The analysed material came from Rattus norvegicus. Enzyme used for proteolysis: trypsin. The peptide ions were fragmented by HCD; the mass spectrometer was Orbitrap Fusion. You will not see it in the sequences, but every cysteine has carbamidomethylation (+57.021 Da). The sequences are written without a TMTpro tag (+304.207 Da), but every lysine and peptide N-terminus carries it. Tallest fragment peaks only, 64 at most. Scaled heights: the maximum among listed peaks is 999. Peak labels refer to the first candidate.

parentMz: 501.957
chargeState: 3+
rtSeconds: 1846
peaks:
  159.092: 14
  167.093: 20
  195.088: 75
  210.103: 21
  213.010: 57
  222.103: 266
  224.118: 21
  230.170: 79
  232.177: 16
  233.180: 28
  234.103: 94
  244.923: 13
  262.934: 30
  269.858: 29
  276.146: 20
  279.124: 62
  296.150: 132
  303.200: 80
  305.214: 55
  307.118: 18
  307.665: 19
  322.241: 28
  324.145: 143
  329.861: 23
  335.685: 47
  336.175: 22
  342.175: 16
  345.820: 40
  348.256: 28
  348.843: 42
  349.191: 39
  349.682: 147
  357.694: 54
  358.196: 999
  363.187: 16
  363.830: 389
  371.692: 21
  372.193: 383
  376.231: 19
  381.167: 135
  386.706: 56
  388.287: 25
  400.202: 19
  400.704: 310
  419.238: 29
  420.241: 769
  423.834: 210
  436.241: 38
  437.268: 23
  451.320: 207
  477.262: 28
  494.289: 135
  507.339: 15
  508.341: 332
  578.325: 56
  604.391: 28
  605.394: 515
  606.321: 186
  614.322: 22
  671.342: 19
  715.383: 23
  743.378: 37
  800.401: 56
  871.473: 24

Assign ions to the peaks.
451.32 -> y(1) | 508.34 -> y(2) | 605.39 -> y(3) | 303.20 -> y(3)^2+ | 420.24 -> b(1) | 606.32 -> b(2) | 743.38 -> b(3) | 372.19 -> b(3)^2+ | 800.40 -> b(4) | 400.70 -> b(4)^2+ | 363.19 -> b(3)-H2O^2+ | 578.33 -> a(2) | 715.38 -> a(3) | 167.09 -> internal HG-CO | 195.09 -> internal HG | 296.15 -> internal WH-CO | 324.15 -> internal WH | 381.17 -> internal WHG | 159.09 -> W immonium | 305.21 -> intact tag

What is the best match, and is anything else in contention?
DWHGVPGK
Conf.: 99%
Not ruled out: nothing close

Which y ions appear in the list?
y1, y2 and y3.

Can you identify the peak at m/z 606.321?
The identity of the m/z 606.321 peak is b(2): the first 2 residues (DW), charge 1+.

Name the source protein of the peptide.
Aa1018 (Vtn, Q7TQ11), residues 348 to 355.

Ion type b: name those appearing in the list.
b1, b2, b3 and b4.